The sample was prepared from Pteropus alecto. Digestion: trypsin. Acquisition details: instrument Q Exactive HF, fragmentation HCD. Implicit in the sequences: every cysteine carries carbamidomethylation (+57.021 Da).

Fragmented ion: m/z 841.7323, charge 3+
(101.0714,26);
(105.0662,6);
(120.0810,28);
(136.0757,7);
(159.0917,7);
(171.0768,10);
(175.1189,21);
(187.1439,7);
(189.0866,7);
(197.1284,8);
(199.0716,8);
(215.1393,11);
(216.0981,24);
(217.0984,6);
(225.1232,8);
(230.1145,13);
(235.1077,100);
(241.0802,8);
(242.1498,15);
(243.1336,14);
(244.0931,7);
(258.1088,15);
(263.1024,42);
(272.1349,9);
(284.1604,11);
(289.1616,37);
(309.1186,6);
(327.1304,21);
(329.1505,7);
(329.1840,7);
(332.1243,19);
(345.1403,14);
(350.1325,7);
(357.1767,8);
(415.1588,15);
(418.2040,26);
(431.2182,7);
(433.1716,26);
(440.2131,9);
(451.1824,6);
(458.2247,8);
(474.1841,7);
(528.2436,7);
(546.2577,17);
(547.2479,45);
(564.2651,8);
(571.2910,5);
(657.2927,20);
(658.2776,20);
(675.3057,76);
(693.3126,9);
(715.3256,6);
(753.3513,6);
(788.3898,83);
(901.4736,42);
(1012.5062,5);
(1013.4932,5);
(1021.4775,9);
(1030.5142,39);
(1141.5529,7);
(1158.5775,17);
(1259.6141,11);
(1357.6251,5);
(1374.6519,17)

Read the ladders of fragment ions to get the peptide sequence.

The 3+ precursor at m/z 841.7323 corresponds to a neutral mass of 2522.175 Da.

y ions in order from the C-terminus, measured from water plus a proton (19.018):
y1 175.1189: +156.1011 = R
y2 289.1616: +114.0427 = N
y3 418.2040: +129.0424 = E
y4 547.2479: +129.0439 = E
y5 675.3057: +128.0578 = Q
y6 788.3898: +113.0841 = L/I
y7 901.4736: +113.0838 = L/I
y8 1030.5142: +129.0406 = E
y9 1158.5775: +128.0633 = Q
y10 1259.6141: +101.0366 = T
y11 1374.6519: +115.0378 = D
Between the last y ion and the whole peptide (MH+): 1148.53 = residues not identified by this step

b ions read from the N-terminal end; the starting point is a proton (1.007):
b2 263.1024: +262.0951 = a gap consistent with D + F, or M + M
b3 350.1325: +87.0301 = S
b4 451.1824: +101.0499 = T
b5 564.2651: +113.0827 = L/I
b6 693.3126: +129.0475 = E
b(n) 1021.4775: +328.1649 = residues not identified by this step

Across the two ladders, b 1021.4775 to the complement of y 1374.6519: 128.06 = Q

Reading, N- to C-terminus: {262.0951}STLE{328.1649}QDTQELLQEENR (unresolved stretches are given as masses). L = Leu or Ile.

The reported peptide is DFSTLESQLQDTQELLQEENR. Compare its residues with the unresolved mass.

262.0951 = DF (calculated 262.095)
328.1649 = SQL (calculated 328.175)
Calculated mass 2522.177 Da; observed 2522.175 Da.

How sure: high, 99%
Assigned peaks: [(175.12, "y1"), (289.16, "y2"), (418.20, "y3"), (547.25, "y4"), (675.31, "y5"), (788.39, "y6"), (901.47, "y7"), (1030.51, "y8"), (1158.58, "y9"), (1259.61, "y10"), (1374.65, "y11"), (263.10, "b2"), (350.13, "b3"), (451.18, "b4"), (564.27, "b5"), (693.31, "b6"), (1021.48, "b9"), (272.13, "y2-17"), (657.29, "y5-18"), (658.28, "y5-17"), (329.15, "y5-18(2+)"), (1012.51, "y8-18"), (1013.49, "y8-17"), (1141.55, "y9-17"), (1357.63, "y11-17"), (332.12, "b3-18"), (433.17, "b4-18"), (546.26, "b5-18"), (235.11, "a2"), (171.08, "int ST-18"), (187.14, "int TL-28"), (189.09, "int ST"), (197.13, "int TL-18"), (215.14, "int TL"), (216.10, "int SQ"), (225.12, "int LE-18"), (230.11, "int TQ"), (242.15, "int QL"), (243.13, "int LE"), (244.09, "int QD"), (258.11, "int QE"), (327.13, "int ESQ-18"), (329.18, "int SQL"), (345.14, "int ESQ"), (357.18, "int LQD"), (458.22, "int LESQ"), (474.18, "int DTQE"), (101.07, "Q immonium"), (120.08, "F immonium")]